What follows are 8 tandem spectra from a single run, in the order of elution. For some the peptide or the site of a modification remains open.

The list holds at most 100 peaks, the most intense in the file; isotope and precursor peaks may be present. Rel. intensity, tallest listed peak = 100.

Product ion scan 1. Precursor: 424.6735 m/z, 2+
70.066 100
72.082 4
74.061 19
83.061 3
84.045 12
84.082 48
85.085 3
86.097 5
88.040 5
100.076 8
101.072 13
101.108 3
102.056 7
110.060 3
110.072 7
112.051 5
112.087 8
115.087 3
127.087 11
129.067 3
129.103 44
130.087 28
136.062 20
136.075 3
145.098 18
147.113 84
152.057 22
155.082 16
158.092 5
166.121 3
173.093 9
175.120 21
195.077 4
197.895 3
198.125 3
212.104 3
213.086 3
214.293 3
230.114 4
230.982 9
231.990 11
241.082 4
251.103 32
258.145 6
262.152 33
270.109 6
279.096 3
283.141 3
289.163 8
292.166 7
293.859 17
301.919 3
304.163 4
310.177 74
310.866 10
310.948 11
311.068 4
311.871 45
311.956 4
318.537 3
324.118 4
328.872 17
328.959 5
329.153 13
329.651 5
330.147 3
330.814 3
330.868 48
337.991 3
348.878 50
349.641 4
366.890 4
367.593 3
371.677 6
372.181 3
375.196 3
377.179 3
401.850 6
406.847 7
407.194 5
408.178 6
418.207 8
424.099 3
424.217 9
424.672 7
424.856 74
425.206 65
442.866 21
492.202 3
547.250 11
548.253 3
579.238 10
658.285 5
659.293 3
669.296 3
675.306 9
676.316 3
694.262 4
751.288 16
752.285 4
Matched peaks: [(70.066, "imm. P"), (88.040, "imm. D"), (112.087, "imm. R-NH3"), (127.087, "a2"), (155.082, "b2"), (158.092, "y1-NH3"), (175.120, "y1"), (262.152, "y2"), (270.109, "b3"), (377.179, "y3"), (424.672, "precursor++"), (492.202, "y4"), (579.238, "y5"), (694.262, "y6"), (751.288, "y7")]
Hits:
- PGDSDDSR [95%]
Intensity explained: 19%
Bonds covered: 7 of 7
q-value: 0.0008
Residues whose order the peaks leave open: none

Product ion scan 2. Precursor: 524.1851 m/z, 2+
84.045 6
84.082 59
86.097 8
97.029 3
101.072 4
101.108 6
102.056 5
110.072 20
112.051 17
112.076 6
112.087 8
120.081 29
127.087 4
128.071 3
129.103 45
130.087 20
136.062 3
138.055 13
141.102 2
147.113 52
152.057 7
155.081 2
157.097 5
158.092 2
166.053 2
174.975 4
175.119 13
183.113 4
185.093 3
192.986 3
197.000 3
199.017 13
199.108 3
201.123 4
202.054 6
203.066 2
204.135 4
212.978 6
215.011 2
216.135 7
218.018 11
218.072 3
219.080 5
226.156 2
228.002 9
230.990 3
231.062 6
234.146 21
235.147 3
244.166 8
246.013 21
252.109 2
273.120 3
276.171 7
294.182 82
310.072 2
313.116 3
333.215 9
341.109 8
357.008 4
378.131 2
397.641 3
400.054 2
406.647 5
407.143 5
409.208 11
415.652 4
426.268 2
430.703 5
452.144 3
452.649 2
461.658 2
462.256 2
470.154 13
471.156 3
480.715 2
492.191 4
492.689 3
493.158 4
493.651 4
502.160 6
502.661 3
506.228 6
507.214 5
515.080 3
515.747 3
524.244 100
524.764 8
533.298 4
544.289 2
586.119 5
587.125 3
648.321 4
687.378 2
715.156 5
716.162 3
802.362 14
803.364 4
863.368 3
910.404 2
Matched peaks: no ion series assigned
Hits: not identified

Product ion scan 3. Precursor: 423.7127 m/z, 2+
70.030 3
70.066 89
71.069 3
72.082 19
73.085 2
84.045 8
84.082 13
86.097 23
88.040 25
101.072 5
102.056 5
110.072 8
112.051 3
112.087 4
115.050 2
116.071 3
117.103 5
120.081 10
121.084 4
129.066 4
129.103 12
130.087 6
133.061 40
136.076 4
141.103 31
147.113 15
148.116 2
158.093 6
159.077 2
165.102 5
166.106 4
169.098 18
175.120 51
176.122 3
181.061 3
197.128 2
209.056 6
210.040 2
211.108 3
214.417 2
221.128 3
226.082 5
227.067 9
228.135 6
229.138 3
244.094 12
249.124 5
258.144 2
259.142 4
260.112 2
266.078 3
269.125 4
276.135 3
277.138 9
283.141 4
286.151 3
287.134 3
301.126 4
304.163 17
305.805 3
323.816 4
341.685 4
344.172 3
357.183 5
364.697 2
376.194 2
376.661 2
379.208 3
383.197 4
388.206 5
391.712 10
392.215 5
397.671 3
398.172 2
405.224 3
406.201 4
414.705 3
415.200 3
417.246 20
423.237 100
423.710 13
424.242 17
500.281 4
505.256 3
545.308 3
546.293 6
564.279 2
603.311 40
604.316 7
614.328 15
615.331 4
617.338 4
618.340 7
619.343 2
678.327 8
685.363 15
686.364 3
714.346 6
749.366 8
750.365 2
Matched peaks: [(70.066, "imm. P"), (71.069, "imm. P isotope"), (84.045, "imm. E-H2O"), (86.097, "imm. L/I"), (102.056, "imm. E"), (112.087, "imm. R-NH3"), (141.103, "a2"), (158.093, "y1-NH3"), (169.098, "b2"), (175.120, "y1"), (176.122, "y1 isotope"), (283.141, "b3"), (286.151, "y2-H2O"), (287.134, "y2-NH3"), (304.163, "y2"), (391.712, "precursor-CH4SO++"), (392.215, "precursor-CH4SO++ isotope"), (414.705, "precursor-H2O++"), (415.200, "precursor-NH3++"), (417.246, "y3"), (423.710, "precursor++"), (500.281, "y4-CH4SO"), (564.279, "y4"), (614.328, "y5-CH4SO"), (615.331, "y5-CH4SO isotope"), (678.327, "y5"), (685.363, "y6-CH4SO"), (686.364, "y6-CH4SO isotope"), (749.366, "y6"), (750.365, "y6 isotope")]
Hits:
- PANM[Oxidation]LER [99%]
Intensity explained: 42%
Bonds covered: 6 of 6
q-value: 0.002
Residues whose order the peaks leave open: none

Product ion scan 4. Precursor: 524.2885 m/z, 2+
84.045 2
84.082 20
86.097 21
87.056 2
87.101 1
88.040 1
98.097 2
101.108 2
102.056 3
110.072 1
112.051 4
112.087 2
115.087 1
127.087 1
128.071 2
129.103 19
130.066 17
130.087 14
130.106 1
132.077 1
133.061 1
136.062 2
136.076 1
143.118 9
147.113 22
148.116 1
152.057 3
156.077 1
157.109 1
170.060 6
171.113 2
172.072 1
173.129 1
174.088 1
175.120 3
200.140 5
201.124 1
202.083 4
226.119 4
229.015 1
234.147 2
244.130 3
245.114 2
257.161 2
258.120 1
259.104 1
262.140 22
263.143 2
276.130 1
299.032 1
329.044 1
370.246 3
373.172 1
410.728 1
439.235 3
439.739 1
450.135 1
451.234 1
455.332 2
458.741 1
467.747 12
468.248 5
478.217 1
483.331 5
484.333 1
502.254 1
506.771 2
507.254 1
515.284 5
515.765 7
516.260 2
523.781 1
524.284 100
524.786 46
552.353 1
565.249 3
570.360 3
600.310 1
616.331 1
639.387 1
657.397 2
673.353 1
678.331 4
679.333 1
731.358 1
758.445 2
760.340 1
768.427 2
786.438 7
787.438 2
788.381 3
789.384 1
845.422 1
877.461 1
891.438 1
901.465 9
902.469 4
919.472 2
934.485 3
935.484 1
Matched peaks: [(84.045, "imm. E-H2O"), (84.082, "imm. K-NH3"), (86.097, "imm. L/I"), (87.101, "imm. L/I isotope"), (88.040, "imm. D"), (101.108, "imm. K"), (102.056, "imm. E"), (129.103, "y1-H2O"), (130.087, "y1-NH3"), (130.106, "y1-H2O isotope"), (143.118, "a2"), (147.113, "y1"), (148.116, "y1 isotope"), (171.113, "b2"), (173.129, "internal LS-CO"), (200.140, "a3"), (201.124, "internal LS"), (244.130, "y2-H2O"), (245.114, "y2-NH3"), (257.161, "internal GGK[Methyl]"), (262.140, "y2"), (263.143, "y2 isotope"), (370.246, "b4"), (373.172, "y3-H2O"), (410.728, "y7++"), (439.235, "y8++"), (439.739, "y8++ isotope"), (451.234, "b9++"), (455.332, "a5"), (458.741, "y9-H2O++"), (467.747, "y9++"), (468.248, "y9++ isotope"), (478.217, "y4"), (483.331, "b5"), (484.333, "b5 isotope"), (515.284, "precursor-H2O++"), (552.353, "b6-H2O"), (565.249, "y5"), (570.360, "b6"), (639.387, "b7-H2O"), (657.397, "b7"), (678.331, "y6"), (679.333, "y6 isotope"), (758.445, "a8"), (768.427, "b8-H2O"), (786.438, "b8"), (787.438, "b8 isotope"), (877.461, "y8"), (901.465, "b9"), (902.469, "b9 isotope"), (934.485, "y9"), (935.484, "y9 isotope")]
Hits:
- LGGK[Methyl]LSSEDK [90%]
Intensity explained: 50%
Bonds covered: 9 of 9
Residues whose order the peaks leave open: none

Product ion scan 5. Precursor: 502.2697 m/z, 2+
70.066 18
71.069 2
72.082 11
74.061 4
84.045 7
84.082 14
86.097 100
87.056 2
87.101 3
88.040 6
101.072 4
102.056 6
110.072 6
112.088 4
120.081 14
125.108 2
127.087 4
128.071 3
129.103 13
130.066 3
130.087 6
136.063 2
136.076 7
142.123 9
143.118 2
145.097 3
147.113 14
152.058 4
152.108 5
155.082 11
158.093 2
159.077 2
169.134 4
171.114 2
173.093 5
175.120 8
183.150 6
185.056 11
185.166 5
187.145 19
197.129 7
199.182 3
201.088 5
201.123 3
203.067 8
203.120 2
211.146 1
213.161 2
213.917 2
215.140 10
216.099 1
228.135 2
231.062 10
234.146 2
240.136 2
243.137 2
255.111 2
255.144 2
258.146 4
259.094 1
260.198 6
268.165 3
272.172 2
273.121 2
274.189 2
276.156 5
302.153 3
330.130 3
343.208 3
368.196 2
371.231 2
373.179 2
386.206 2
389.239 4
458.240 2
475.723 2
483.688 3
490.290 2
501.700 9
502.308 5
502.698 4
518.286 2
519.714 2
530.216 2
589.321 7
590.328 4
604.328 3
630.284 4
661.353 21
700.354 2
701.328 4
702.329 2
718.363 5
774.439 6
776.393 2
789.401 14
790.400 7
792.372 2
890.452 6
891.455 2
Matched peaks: [(74.061, "imm. T"), (84.045, "imm. E-H2O"), (84.082, "imm. K-NH3"), (86.097, "imm. L/I"), (87.101, "imm. L/I isotope"), (102.056, "imm. E"), (129.103, "y1-H2O"), (130.087, "y1-NH3"), (147.113, "y1"), (187.145, "a2"), (197.129, "b2-H2O"), (215.140, "b2"), (260.198, "y2"), (268.165, "b3-H2O"), (330.130, "internal EAE"), (371.231, "y3-H2O"), (389.239, "y3"), (518.286, "y4"), (589.321, "y5"), (590.328, "y5 isotope"), (700.354, "y6-H2O"), (718.363, "y6"), (789.401, "y7"), (790.400, "y7 isotope"), (890.452, "y8"), (891.455, "y8 isotope")]
Hits:
- LTAEAEELK [99%]
Intensity explained: 46%
Bonds covered: 8 of 8
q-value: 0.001
Residues whose order the peaks leave open: none

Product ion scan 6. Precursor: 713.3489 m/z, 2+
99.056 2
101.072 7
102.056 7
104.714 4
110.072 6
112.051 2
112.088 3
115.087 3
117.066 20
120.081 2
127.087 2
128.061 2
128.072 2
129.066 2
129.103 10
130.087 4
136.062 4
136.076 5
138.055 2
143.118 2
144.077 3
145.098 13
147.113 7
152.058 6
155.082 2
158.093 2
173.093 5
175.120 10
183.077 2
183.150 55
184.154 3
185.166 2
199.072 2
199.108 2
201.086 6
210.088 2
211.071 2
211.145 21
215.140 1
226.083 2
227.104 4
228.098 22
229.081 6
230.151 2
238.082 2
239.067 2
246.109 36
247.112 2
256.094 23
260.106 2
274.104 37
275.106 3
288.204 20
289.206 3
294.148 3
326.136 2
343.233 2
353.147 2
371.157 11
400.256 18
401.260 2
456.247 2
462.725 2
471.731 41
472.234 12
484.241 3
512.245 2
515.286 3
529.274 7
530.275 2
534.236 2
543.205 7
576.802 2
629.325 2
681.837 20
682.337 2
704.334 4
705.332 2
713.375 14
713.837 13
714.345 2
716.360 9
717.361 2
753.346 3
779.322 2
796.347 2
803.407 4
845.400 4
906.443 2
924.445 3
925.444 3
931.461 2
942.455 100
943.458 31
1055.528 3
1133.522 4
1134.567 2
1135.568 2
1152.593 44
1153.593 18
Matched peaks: [(102.056, "imm. E"), (117.066, "a1"), (127.087, "internal GP-CO"), (129.103, "y1-H2O"), (130.087, "y1-NH3"), (147.113, "y1"), (155.082, "internal GP"), (183.150, "internal PI-CO"), (184.154, "internal PI-CO isotope"), (199.108, "internal EP-CO"), (211.145, "internal PI"), (227.104, "internal EP"), (246.109, "a2"), (247.112, "a2 isotope"), (256.094, "b2-H2O"), (274.104, "b2"), (275.106, "b2 isotope"), (343.233, "y3"), (353.147, "b3-H2O"), (371.157, "b3"), (400.256, "y4"), (401.260, "y4 isotope"), (456.247, "a4"), (462.725, "y9-H2O++"), (471.731, "y9++"), (472.234, "y9++ isotope"), (484.241, "b4"), (515.286, "y5"), (543.205, "internal PESND"), (576.802, "y11++"), (629.325, "y6"), (716.360, "y7"), (717.361, "y7 isotope"), (845.400, "y8"), (924.445, "y9-H2O"), (925.444, "y9-H2O isotope"), (942.455, "y9"), (943.458, "y9 isotope"), (1152.593, "y11"), (1153.593, "y11 isotope")]
Hits:
- [Carbamidomethyl]-SEPIPESNDGPVK [60%]
- SE[Carbamidomethyl]PIPESNDGPVK [5%]
- anything else [35%]

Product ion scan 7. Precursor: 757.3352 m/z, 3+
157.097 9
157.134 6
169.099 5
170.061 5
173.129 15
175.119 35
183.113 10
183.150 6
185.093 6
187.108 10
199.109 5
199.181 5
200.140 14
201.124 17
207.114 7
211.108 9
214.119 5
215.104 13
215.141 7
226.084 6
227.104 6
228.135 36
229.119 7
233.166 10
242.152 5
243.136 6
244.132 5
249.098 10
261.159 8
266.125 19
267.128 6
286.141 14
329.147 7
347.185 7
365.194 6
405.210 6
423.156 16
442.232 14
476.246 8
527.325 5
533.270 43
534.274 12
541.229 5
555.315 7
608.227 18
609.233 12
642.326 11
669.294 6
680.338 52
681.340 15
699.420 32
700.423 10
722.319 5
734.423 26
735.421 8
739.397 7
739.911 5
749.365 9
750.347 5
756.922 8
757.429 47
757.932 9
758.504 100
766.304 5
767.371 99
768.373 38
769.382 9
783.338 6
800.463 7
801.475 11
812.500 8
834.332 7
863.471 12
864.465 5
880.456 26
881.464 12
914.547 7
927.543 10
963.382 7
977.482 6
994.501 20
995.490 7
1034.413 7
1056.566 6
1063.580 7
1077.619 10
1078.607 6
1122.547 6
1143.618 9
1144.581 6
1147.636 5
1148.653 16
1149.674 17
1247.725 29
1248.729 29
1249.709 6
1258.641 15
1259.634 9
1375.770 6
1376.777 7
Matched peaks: [(175.119, "y1"), (200.140, "a2"), (211.108, "b2-NH3"), (228.135, "b2"), (405.210, "y3"), (476.246, "y4"), (533.270, "y5"), (534.274, "y5 isotope"), (541.229, "internal PEEAN"), (608.227, "b5"), (609.233, "b5 isotope"), (680.338, "y6"), (681.340, "y6 isotope"), (749.365, "y7-H2O"), (750.347, "y7-NH3"), (767.371, "y7"), (768.373, "y7 isotope"), (769.382, "y7 2nd isotope"), (834.332, "b7"), (880.456, "y8"), (881.464, "y8 isotope"), (977.482, "y9-NH3"), (994.501, "y9"), (1034.413, "b9"), (1122.547, "y10")]
Hits:
- INVDIPEEANQNLSFGATER, carrying an iron(III) ion in place of three protons (+52.911 Da) at an undetermined site [90%]

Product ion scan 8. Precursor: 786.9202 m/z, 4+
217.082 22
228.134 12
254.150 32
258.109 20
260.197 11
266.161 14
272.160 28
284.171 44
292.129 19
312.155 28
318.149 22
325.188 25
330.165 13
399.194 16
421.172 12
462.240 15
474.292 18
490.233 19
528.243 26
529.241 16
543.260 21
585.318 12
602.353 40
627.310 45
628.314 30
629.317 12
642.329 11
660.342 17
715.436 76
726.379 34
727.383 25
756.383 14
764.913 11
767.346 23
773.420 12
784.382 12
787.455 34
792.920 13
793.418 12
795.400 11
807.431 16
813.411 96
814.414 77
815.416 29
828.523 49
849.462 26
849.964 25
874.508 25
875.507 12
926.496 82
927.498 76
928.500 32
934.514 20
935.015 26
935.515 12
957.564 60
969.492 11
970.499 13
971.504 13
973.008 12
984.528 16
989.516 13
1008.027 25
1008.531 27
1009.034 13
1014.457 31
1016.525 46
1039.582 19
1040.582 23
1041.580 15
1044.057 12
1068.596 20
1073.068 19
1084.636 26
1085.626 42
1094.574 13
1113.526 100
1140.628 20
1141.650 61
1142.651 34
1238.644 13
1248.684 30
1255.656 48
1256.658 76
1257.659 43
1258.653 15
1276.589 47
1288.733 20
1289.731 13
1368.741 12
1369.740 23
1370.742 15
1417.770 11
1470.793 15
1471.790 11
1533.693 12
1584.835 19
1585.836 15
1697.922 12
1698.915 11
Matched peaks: [(260.197, "y2"), (474.292, "y4"), (602.353, "y5"), (715.436, "y6"), (807.431, "y13++"), (828.523, "y7"), (957.564, "y8"), (1068.596, "y9-NH3"), (1085.626, "y9"), (1248.684, "y10")]
Hits:
- C[Carbamidomethyl]LRGVGRDTLSMAIHEVYQELIQDVLK picked at isotope +1 [90%]
Intensity explained: 14%
Bonds covered: 9 of 26
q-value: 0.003
Residues whose order the peaks leave open: C1-I14, H15-V17, D24-V25, L26-K27

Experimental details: Species of origin: Homo sapiens. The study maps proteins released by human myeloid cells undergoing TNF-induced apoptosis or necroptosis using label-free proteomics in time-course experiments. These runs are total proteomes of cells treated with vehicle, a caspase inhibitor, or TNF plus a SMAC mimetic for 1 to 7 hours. Experimental condition: time: 3 h; method: label-free. The digesting enzyme was trypsin. Peptide fragmentation: HCD.